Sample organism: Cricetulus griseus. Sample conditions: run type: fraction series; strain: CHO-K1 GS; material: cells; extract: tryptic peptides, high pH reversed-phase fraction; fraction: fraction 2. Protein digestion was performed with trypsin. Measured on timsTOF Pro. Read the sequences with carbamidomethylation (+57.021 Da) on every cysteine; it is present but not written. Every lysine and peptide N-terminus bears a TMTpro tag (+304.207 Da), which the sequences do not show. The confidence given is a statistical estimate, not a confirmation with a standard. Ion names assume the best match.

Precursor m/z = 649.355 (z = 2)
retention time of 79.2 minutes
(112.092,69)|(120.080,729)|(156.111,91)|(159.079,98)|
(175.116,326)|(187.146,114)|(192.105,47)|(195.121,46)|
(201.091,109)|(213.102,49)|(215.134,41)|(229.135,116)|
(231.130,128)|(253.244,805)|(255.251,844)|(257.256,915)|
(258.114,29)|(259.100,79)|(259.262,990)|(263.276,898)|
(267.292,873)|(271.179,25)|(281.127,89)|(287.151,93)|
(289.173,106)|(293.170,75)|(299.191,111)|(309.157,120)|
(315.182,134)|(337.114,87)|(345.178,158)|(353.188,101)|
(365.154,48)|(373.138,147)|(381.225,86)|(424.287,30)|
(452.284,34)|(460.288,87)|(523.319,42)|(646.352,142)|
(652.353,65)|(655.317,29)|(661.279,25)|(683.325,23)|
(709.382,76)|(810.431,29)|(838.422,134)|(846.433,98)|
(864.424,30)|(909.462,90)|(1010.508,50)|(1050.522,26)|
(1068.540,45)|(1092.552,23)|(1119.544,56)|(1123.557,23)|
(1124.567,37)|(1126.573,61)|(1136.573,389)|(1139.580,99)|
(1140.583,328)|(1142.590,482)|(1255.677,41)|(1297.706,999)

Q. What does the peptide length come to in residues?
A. It has 9 residues.

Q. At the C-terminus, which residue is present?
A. Arginine [R].

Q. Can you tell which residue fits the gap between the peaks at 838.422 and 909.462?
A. The two peaks differ by 71.040; this matches alanine (A), residue mass 71.037.

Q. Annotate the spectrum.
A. 120.080: immonium F, 175.116: y1, 271.179: y2-NH3, 424.287: a1, 452.284: b1, 460.288: y4, 523.319: b2, 646.352: y6, 652.353: b3, 709.382: b4, 810.431: a5, 838.422: b5, 846.433: y8, 909.462: b6, 1010.508: b7, 1297.706: prec

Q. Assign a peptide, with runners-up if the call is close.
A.
* FAEGEATLR (confident)

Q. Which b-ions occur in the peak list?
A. b1, b2, b3, b4, b5, b6 and b7.

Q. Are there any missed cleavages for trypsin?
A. Zero missed sites.